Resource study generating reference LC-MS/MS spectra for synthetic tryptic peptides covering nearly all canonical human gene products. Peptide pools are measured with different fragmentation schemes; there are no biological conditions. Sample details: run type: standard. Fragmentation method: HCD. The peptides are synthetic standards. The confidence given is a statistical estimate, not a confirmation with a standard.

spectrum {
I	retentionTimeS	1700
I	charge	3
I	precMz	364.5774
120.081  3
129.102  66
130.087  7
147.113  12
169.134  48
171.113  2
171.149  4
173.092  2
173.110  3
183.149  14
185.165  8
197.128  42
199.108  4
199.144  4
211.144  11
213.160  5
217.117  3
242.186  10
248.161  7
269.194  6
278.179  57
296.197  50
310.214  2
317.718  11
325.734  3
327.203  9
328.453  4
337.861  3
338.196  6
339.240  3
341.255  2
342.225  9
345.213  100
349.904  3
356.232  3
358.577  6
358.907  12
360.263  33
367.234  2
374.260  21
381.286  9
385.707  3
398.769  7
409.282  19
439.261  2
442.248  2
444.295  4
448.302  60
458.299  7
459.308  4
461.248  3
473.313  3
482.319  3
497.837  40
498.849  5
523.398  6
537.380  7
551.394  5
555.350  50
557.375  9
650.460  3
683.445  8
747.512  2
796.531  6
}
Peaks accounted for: 129.10 = y1-H2O, 130.09 = y1-NH3, 147.11 = y1, 169.13 = a2, 171.11 = internal PT-CO, 171.15 = internal VV-CO, 173.11 = y3^2+, 183.15 = internal PI-CO, 185.17 = internal VL-CO, 197.13 = b2, 199.11 = internal PT, 199.14 = internal VV, 211.14 = internal PI, 213.16 = internal VL, 242.19 = internal LK, 248.16 = y2, 269.19 = b5^2+, 278.18 = y5^2+, 296.20 = b3, 317.72 = b6^2+, 327.20 = y3-H2O, 339.24 = internal LKP, 341.26 = internal VLK, 342.23 = y6^2+, 345.21 = y3, 358.58 = precursor-H2O^3+, 358.91 = precursor-NH3^3+, 374.26 = b7^2+, 381.29 = a4, 398.77 = y7^2+, 409.28 = b4, 448.30 = y8^2+, 458.30 = y4, 473.31 = b9^2+, 497.84 = y9^2+, 537.38 = b5, 555.35 = y5, 683.45 = y6, 747.51 = b7, 796.53 = y7
Potential peptides:
#1 PVVLKPIPTK - 0.99
Mods: none | Chemical formula: C53H94N12O12 | Calculated monoisotopic mass: 1090.7114 Da | Matched intensity: 87% | Neutral mass: 1090.710 Da